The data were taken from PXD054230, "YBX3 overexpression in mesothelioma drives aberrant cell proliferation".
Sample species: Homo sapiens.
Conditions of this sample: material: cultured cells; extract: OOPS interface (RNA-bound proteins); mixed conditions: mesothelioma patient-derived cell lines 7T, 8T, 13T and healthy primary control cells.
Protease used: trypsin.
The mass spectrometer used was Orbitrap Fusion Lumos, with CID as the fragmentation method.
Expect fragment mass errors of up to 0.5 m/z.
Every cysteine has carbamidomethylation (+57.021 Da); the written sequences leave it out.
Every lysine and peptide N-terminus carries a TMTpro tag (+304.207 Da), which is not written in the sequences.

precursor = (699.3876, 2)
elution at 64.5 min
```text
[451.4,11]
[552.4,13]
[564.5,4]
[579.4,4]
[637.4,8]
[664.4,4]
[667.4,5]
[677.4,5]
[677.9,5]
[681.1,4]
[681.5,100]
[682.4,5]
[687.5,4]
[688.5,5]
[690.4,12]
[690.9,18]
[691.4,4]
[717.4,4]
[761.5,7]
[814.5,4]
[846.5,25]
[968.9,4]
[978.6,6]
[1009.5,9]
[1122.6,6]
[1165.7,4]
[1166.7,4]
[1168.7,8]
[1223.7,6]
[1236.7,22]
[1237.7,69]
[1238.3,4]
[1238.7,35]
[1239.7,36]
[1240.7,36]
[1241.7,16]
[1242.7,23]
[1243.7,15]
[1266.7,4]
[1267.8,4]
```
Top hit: GNLQEYLTR
Confidence in the match: very strong
Modified residues: only the fixed ones
Bond coverage: 5 of 8
Protein's organism: Homo sapiens
Labelled peaks: 552.4 y4, 681.5 y5, 717.4 b4, 846.5 b5, 1009.5 b6, 1122.6 b7, 1223.7 b8, 664.4 y5-NH3, 690.4 prec-H2O²⁺, 682.4 y5 M+1